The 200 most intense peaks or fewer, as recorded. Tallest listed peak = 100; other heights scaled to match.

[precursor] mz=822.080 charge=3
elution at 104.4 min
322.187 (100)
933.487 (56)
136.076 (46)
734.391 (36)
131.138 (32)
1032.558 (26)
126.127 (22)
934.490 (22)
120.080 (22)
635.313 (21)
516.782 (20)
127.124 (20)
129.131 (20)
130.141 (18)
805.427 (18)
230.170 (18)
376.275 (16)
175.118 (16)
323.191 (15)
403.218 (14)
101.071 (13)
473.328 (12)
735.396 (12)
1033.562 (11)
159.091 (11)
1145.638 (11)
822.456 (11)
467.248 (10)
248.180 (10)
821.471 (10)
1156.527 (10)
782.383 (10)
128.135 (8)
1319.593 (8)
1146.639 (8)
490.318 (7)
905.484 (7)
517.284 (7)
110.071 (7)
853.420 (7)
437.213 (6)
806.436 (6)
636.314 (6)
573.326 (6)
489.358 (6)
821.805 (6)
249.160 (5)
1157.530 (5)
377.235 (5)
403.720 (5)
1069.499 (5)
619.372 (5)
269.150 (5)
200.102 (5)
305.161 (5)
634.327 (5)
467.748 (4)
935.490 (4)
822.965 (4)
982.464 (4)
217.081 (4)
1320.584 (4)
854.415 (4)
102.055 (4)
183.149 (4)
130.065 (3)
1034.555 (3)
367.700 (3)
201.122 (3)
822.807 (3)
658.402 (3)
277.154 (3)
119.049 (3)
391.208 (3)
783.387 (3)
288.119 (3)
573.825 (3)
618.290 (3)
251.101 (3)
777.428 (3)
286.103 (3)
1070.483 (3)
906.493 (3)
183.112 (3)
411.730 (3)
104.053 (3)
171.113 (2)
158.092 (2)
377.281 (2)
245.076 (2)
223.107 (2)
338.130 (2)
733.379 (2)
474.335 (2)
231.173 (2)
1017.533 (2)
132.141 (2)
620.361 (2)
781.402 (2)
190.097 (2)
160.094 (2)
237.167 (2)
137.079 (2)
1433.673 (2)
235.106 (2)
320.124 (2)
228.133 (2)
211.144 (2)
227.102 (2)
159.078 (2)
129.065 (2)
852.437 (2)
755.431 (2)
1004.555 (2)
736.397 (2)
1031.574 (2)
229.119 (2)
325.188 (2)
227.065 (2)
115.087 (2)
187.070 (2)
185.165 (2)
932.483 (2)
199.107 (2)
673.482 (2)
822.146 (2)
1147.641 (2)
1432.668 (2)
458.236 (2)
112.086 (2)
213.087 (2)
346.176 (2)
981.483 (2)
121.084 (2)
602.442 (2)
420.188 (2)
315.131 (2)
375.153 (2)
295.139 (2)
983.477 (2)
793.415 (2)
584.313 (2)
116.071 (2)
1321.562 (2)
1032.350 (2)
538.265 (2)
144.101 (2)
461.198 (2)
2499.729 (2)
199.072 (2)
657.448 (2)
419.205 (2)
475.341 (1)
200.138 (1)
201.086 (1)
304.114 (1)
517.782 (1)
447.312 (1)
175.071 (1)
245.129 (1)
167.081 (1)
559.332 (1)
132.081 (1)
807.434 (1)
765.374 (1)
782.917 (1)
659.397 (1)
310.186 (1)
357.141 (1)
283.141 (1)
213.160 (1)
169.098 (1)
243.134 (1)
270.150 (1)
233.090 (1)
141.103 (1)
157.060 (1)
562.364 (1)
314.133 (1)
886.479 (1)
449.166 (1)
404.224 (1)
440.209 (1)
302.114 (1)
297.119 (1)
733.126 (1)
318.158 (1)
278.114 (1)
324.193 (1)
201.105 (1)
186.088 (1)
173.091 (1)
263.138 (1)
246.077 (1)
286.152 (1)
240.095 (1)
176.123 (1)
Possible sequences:
* (tmt)-FIEDAQVLYSSEAFPTN(deam)FR | high
Mods: a TMT 6/10/11-plex tag on the N-terminus and deamidation on N17 | Chemical formula: C111[13C]4H167N24[15N]O35 | Share of listed intensity explained: 69% | Bond coverage: 18 of 18 | Measured neutral mass: 2463.218 Da | Residues whose order the peaks leave open: none
Peaks accounted for: 175.118 = y1, 322.187 = y2, 437.213 = y3, 538.265 = y4, 635.313 = y5, 318.158 = y5²⁺, 782.383 = y6, 853.420 = y7, 982.464 = y8, 1069.499 = y9, 1156.527 = y10, 1319.593 = y11, 1432.668 = y12, 377.235 = b1, 490.318 = b2, 619.372 = b3, 734.391 = b4, 805.427 = b5, 933.487 = b6, 1032.558 = b7, 1145.638 = b8, 158.092 = y1-NH3, 305.161 = y2-NH3, 419.205 = y3-H2O, 420.188 = y3-NH3, 618.290 = y5-NH3, 1004.555 = a7, 157.060 = int(SS-H2O), 159.078 = int(DA-CO), 171.113 = int(PT-CO), 173.091 = int(EA-CO), 175.071 = int(SS), 185.165 = int(VL-CO), 187.070 = int(DA), 199.072 = int(SE-H2O), 199.107 = int(PT), 200.102 = int(AQ), 200.138 = int(QV-CO), 201.086 = int(EA), 213.160 = int(VL), 217.081 = int(SE), 223.107 = int(YS-CO), 227.065 = int(ED-H2O), 228.133 = int(QV), 233.090 = int(YS-H2O), 243.134 = int(IE), 245.076 = int(ED), 245.129 = int(FP), 249.160 = int(LY-CO), 251.101 = int(YS), 277.154 = int(LY), 286.103 = int(SSE-H2O), 288.119 = int(SEA), 304.114 = int(SSE), 314.133 = int(PTN(deam)), 315.131 = int(DAQ), 346.176 = int(FPT), 375.153 = int(SSEA), 101.071 = immonium Q, 102.055 = immonium E, 112.086 = immonium R-NH3, 120.080 = immonium F, 136.076 = immonium Y, 230.170 = tag ion, 126.127 = tag reporter, 127.124 = tag reporter, 128.135 = tag reporter, 129.131 = tag reporter, 130.141 = tag reporter, 131.138 = tag reporter, 121.084 = immonium F iso1, 132.141 = tag reporter iso1, 137.079 = immonium Y iso1, 176.123 = y1 iso1, 201.105 = int(AQ) iso1, 231.173 = tag ion iso1, 323.191 = y2 iso1, 324.193 = y2 iso2, 636.314 = y5 iso1, 735.396 = b4 iso1, 736.397 = b4 iso2, 783.387 = y6 iso1, 806.436 = b5 iso1, 807.434 = b5 iso2, 934.490 = b6 iso1, 935.490 = b6 iso2, 1033.562 = b7 iso1, 1146.639 = b8 iso1, 1147.641 = b8 iso2, 1157.530 = y10 iso1, 1433.673 = y12 iso1

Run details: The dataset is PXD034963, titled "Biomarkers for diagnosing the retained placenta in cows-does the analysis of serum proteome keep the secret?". The sample material stems from Bos taurus. The sample: material: serum; time: 12-24 h after calving; mixed groups: retained placenta and physiologic puerperium samples plus pooled internal standard. Proteolysis was carried out with trypsin. MS used: Q Exactive.